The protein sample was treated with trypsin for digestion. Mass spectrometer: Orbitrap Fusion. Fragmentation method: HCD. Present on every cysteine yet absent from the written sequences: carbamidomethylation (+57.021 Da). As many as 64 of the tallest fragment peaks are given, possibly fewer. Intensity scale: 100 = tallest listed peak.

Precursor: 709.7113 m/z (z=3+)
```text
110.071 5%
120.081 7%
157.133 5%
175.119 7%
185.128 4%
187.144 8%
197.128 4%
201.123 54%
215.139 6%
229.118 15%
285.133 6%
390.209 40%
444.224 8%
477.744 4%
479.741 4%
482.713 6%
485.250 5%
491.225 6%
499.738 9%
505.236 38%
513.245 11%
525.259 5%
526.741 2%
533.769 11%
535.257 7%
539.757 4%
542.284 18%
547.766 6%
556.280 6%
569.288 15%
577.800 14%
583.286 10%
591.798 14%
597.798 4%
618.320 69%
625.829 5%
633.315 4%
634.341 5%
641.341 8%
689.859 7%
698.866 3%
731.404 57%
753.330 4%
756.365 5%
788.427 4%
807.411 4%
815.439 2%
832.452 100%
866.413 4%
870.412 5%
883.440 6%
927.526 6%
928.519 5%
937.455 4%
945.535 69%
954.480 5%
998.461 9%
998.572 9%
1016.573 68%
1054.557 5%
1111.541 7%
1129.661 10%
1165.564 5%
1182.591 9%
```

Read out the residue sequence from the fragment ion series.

The 3+ precursor ion, m/z 709.7113, has neutral mass 2126.112 Da.

y-ion series, C-terminus onward, starting at 19.018 (water plus a proton):
y1 175.119: +156.101 = R
y3 390.209: +215.090 = maybe N + T, or Q + S; order not shown
y4 505.236: +115.027 = D
y5 618.320: +113.084 = L/I
y6 731.404: +113.084 = L/I
y7 832.452: +101.048 = T
y8 945.535: +113.083 = L/I
y9 1016.573: +71.038 = A
y10 1129.661: +113.088 = L/I
From the final y ion to the whole peptide (MH+): 997.46 = a stretch that the mass alone does not identify

We read the b series from the N-terminus, starting from a proton (1.007):
b2 229.118: +228.111 = maybe D + L/I, or E + V, or M + P; order not shown
b4 513.245: +284.127 = maybe F + H; order not shown
b5 641.341: +128.096 = K
b6 756.365: +115.024 = a gap consistent with D
b7 870.412: +114.047 = N
b8 998.461: +128.049 = Q
b10 1182.591: +184.130 = maybe A + L/I; order not shown

Partial sequence: <gap 228.111><gap 284.127>K<gap 115.024>NQLALTLLD<gap 215.090>R. Leu and Ile weigh the same, so both are written L.

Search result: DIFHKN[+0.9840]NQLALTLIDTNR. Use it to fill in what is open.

Gap 228.111 -> DI (228.111)
Gap 284.127 -> FH (284.127)
Gap 115.024 -> N[+0.9840] (115.027)
Gap 215.090 -> TN (215.091)
The peptide's calculated mass is 2126.112 Da.

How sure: fairly high, 85%
Not ruled out: DIFHKNN[+0.9840]QLALTLIDTNR [very low, 10%]
Fragment assignments for the leading candidate: 832.452 is y7, 618.320 is y5, 945.535 is y8, 1016.573 is y9, 731.404 is y6, 201.123 is a2, 390.209 is y3, 505.236 is y4, 229.118 is b2, 591.798 is b10²⁺, 513.245 is b4, 583.286 is b10-NH3²⁺, 1129.661 is y10, 1182.591 is b10, 499.738 is b8²⁺, 998.461 is b8, 641.341 is b5, 187.144 is internal-LT-CO, 175.119 is y1, 120.081 is imm F, 689.859 is b12-H2O²⁺, 927.526 is y8-H2O, 547.766 is b9-NH3²⁺, 215.139 is internal-LT, 491.225 is b8-NH3²⁺, 285.133 is internal-FH, 556.280 is b9²⁺, 157.133 is internal-LA-CO, 110.071 is imm H, 485.250 is a4, 1165.564 is b10-NH3, 756.365 is b6, 870.412 is b7, 185.128 is internal-LA, 197.128 is internal-LT-H2O, 698.866 is b12²⁺